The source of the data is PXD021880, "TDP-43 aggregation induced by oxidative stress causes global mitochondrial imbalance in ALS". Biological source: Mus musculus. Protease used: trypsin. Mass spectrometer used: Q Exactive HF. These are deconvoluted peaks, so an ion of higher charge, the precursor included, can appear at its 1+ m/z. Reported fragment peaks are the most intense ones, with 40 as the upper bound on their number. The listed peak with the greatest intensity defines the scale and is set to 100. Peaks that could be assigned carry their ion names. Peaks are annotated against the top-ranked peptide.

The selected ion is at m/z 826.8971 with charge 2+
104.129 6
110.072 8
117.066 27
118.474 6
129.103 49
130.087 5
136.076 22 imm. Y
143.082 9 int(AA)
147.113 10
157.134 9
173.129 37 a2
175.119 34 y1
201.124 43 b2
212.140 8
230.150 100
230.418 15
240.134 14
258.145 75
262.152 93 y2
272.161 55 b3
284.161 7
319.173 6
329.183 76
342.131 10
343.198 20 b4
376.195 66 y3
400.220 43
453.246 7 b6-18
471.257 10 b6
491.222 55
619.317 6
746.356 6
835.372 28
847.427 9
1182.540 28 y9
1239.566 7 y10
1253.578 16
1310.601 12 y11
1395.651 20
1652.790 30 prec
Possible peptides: {"SLAAAGYDVEK[Carboxymethyl]NNSR": 0.65}
Precursor neutral mass: 1651.780 Da